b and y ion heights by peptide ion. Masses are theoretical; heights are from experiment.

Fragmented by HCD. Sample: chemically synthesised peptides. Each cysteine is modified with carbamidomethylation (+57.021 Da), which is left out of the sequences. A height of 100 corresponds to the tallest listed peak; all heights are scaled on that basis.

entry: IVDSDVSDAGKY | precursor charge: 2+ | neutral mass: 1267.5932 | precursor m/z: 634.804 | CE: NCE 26
  1155.516 <17.7%> = y11
  1087.527 <0.4%> = b11
  1056.448 <100.0%> = y10
  959.432 <0.7%> = b10
  941.421 <17.3%> = y9
  902.410 <1.1%> = b9
  854.389 <7.8%> = y8
  831.373 <1.0%> = b8
  739.362 <9.9%> = y7
  716.346 <0.3%> = b7
  640.294 <14.4%> = y6
  629.314 <2.3%> = b6
  578.262 <1.3%> = y11^2
  553.262 <3.8%> = y5
  544.267 <0.4%> = b11^2
  530.246 <5.1%> = b5
  438.235 <7.8%> = y4
  415.219 <1.8%> = b4
  367.198 <5.1%> = y3
  328.187 <8.3%> = b3
  310.176 <2.5%> = y2
  213.160 <32.1%> = b2
  182.081 <1.8%> = y1

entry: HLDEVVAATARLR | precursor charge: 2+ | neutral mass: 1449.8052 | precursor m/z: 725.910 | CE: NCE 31
  1313.754 <13.0%> = y12
  1276.701 <12.8%> = b12
  1200.670 <35.4%> = y11
  1085.643 <15.6%> = y10
  956.600 <14.4%> = y9
  857.532 <28.5%> = y8
  835.431 <6.8%> = b8
  764.394 <10.5%> = b7
  758.463 <21.3%> = y7
  693.357 <18.0%> = b6
  687.426 <9.0%> = y6
  657.380 <23.3%> = y12^2
  600.838 <25.1%> = y11^2
  594.288 <29.1%> = b5
  543.325 <100.0%> = y10^2
  515.341 <5.6%> = y4
  495.220 <22.2%> = b4
  478.804 <6.7%> = y9^2
  366.177 <24.6%> = b3
  288.203 <7.1%> = y2
  251.150 <62.9%> = b2
  175.119 <34.7%> = y1

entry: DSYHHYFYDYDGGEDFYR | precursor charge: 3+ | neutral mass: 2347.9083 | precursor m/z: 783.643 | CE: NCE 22
  1399.544 <6.5%> = y11
  1391.533 <6.0%> = b10
  1236.480 <14.9%> = y10
  1228.469 <19.4%> = b9
  1121.453 <21.6%> = y9
  1113.443 <6.9%> = b8
  1073.932 <2.8%> = y16^2
  992.400 <5.8%> = y15^2
  958.390 <62.8%> = y8
  950.379 <18.0%> = b7
  932.840 <5.8%> = b15^2
  875.326 <5.2%> = b14^2
  843.363 <45.8%> = y7
  810.805 <7.7%> = b13^2
  803.311 <10.0%> = b6
  786.342 <20.5%> = y6
  782.294 <15.9%> = b12^2
  753.784 <63.2%> = b11^2
  729.320 <6.9%> = y5
  700.276 <6.9%> = y11^2
  696.270 <31.3%> = b10^2
  640.247 <6.3%> = b5
  614.738 <100.0%> = b9^2
  600.278 <10.5%> = y4
  561.230 <20.6%> = y9^2
  557.225 <21.6%> = b8^2
  485.251 <8.4%> = y3
  479.699 <8.3%> = y8^2
  475.693 <23.4%> = b7^2
  402.159 <3.0%> = b6^2
  338.182 <3.3%> = y2
  175.119 <1.9%> = y1

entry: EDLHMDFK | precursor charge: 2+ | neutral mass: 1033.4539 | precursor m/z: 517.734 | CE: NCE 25
  888.356 <7.0%> = b7
  790.392 <8.1%> = y6
  741.287 <59.4%> = b6
  677.308 <16.7%> = y5
  626.260 <2.6%> = b5
  540.249 <14.7%> = y4
  495.220 <7.5%> = b4
  453.213 <6.5%> = y7^2
  409.208 <4.1%> = y3
  395.699 <20.3%> = y6^2
  358.161 <2.1%> = b3
  339.157 <6.6%> = y5^2
  294.181 <100.0%> = y2
  245.077 <10.5%> = b2
  147.113 <11.8%> = y1

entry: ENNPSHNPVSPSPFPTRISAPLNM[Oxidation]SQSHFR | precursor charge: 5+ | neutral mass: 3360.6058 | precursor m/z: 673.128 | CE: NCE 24
  1095.050 <5.5%> = y19^2
  1051.534 <11.5%> = y18^2
  929.473 <13.2%> = y16^2
  830.423 <6.8%> = y14^2
  793.322 <14.3%> = b7
  791.730 <100.0%> = y21^3
  762.720 <73.7%> = y20^3
  761.369 <7.0%> = y6
  752.372 <26.2%> = y13^2
  730.369 <35.2%> = y19^3
  701.358 <68.3%> = y18^3
  674.337 <61.7%> = y5
  619.984 <6.3%> = y16^3
  616.796 <10.7%> = y10^2
  546.278 <4.5%> = y4
  538.741 <12.9%> = b10^2
  511.727 <5.8%> = y8^2
  495.225 <14.3%> = b9^2
  459.246 <2.7%> = y3
  445.691 <14.4%> = b8^2
  397.165 <6.8%> = b7^2
  358.136 <4.9%> = b3
  322.187 <3.7%> = y2
  244.093 <11.1%> = b2
  175.119 <5.5%> = y1

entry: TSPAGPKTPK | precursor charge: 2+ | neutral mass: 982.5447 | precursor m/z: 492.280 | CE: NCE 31
  795.472 <19.6%> = y8
  698.420 <5.7%> = y7
  627.382 <10.9%> = y6
  441.756 <12.5%> = y9^2
  398.240 <100.0%> = y8^2
  244.166 <3.7%> = y2
  189.087 <10.2%> = b2

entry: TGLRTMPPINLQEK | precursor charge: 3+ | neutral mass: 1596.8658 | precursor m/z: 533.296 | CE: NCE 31
  938.531 <21.1%> = y8
  841.478 <52.9%> = y7
  757.403 <3.3%> = b7
  744.425 <20.0%> = y6
  660.350 <100.0%> = b6
  631.341 <53.7%> = y5
  529.309 <12.9%> = b5
  517.298 <8.4%> = y4
  469.769 <49.8%> = y8^2
  427.731 <27.3%> = b8^2
  421.243 <3.2%> = y7^2
  404.214 <4.5%> = y3
  379.205 <40.3%> = b7^2
  330.679 <14.4%> = b6^2
  276.155 <2.3%> = y2
  272.160 <3.1%> = b3
  159.076 <13.5%> = b2
  147.113 <16.2%> = y1

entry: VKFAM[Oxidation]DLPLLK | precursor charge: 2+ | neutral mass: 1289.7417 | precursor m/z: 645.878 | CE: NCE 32
  1144.643 <8.5%> = b10
  1063.586 <93.3%> = y9
  1031.559 <25.0%> = b9
  918.475 <4.2%> = b8
  916.517 <45.9%> = y8
  845.480 <24.7%> = y7
  821.423 <26.7%> = b7
  708.339 <12.8%> = b6
  698.445 <18.5%> = y6
  596.344 <67.7%> = y10^2
  593.312 <3.9%> = b5
  583.418 <35.6%> = y5
  572.825 <1.1%> = b10^2
  532.296 <9.3%> = y9^2
  470.334 <100.0%> = y4
  459.741 <6.0%> = b8^2
  458.762 <4.3%> = y8^2
  446.276 <4.2%> = b4
  423.244 <3.7%> = y7^2
  411.215 <5.0%> = b7^2
  375.239 <26.4%> = b3
  373.281 <5.7%> = y3
  260.197 <37.7%> = y2
  228.171 <58.0%> = b2
  147.113 <42.4%> = y1